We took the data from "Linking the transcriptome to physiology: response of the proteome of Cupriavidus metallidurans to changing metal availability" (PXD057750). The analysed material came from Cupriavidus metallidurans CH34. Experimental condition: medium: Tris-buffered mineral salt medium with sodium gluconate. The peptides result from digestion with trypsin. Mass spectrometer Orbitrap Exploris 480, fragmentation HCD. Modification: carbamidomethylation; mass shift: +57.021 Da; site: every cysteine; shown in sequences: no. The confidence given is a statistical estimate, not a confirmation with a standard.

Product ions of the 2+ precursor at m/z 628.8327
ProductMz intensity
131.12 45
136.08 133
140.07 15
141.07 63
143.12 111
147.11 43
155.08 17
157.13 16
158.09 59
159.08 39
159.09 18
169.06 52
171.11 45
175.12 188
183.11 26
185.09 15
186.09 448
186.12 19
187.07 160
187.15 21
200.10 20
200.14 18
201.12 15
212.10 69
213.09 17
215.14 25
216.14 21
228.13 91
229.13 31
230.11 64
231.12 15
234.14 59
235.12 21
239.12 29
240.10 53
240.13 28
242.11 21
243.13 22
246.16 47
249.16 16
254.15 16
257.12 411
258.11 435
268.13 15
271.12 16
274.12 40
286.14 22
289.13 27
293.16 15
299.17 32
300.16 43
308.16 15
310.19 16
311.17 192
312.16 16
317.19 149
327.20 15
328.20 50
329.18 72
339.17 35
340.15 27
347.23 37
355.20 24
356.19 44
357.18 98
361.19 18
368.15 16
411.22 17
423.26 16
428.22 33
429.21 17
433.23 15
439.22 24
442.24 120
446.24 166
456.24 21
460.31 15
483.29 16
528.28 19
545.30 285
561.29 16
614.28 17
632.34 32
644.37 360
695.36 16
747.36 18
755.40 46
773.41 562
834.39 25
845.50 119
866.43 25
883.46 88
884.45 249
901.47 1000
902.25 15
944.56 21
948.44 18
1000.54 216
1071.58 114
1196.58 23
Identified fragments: 175.12 y1 | 246.16 y2 | 317.19 y3 | 446.24 y4 | 545.30 y5 | 644.37 y6 | 773.41 y7 | 901.47 y8 | 1000.54 y9 | 1071.58 y10 | 186.09 b2 | 257.12 b3 | 356.19 b4 | 300.16 y3-NH3 | 429.21 y4-NH3 | 528.28 y5-NH3 | 755.40 y7-H2O | 883.46 y8-H2O | 884.45 y8-NH3 | 442.24 y8-H2O++ | 169.06 b2-NH3 | 239.12 b3-H2O | 240.10 b3-NH3 | 339.17 b4-NH3 | 158.09 a2 | 229.13 a3 | 328.20 a4 | 143.12 int. AV-CO | 171.11 int. AV | 200.14 int. VQ-CO | 228.13 int. VQ | 230.11 int. QE-CO | 258.11 int. QE | 299.17 int. AVQ | 357.18 int. VQE | 456.24 int. VQEV
Ranking:
1) ANAVQEVVEAAR [confident, 99%]
Modified residues: none | Explained intensity: 74% | Bond coverage: 10 of 11 | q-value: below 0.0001 | Organism: Cupriavidus metallidurans | Precursor neutral mass: 1255.651 Da | Residues the ladder does not order: A1-N2